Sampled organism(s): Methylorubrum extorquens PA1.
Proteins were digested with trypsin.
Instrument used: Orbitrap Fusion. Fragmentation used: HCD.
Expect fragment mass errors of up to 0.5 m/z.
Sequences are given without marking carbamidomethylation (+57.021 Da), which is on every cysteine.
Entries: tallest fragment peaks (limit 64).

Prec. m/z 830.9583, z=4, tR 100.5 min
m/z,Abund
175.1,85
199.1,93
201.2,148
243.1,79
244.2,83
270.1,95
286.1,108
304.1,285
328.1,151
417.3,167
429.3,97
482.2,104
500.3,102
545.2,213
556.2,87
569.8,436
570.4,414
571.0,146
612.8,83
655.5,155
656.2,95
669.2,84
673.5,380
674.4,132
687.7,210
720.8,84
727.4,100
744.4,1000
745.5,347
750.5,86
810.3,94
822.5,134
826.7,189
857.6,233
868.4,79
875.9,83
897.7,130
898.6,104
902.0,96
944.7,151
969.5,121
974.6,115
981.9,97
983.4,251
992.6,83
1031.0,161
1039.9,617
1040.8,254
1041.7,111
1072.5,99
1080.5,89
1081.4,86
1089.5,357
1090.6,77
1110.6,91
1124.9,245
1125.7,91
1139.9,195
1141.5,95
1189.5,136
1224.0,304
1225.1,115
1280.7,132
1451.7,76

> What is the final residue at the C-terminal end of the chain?
Arginine [R].

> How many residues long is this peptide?
A total of 30 residues.

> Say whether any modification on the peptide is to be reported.
No, none.

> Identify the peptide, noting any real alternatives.
ADVTINIVEVRKPEIDATLVAESIAQQLER
Posterior probability: 99%

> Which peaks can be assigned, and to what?
175.1 (y1); 304.1 (y2); 417.3 (y3); 545.2 (y4); 673.5 (y5); 744.4 (y6); 857.6 (y7); 429.3 (y7²⁺); 944.7 (y8); 286.1 (b3); 500.3 (b5); 727.4 (b7); 1039.9 (b19²⁺); 1089.5 (b20²⁺); 1124.9 (b21²⁺); 1189.5 (b22²⁺); 655.5 (y5-H2O); 1224.0 (b23-H2O²⁺); 822.5 (y15²⁺ or b23³⁺); 983.4 (b18²⁺ or y18-H2O²⁺); 674.4 (y5 isotope); 745.5 (y6 isotope)

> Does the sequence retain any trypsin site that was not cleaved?
1 missed, following R11.

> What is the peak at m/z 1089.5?
The peak at m/z 1089.5 is assigned to b20²⁺, which represents the first 20 residues (ADVTINIVEVRKPEIDATLV), charge 2+.

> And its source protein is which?
Small ribosomal subunit protein uS3 (rpsC, A0A1S1P4Z3), residues 97 to 126.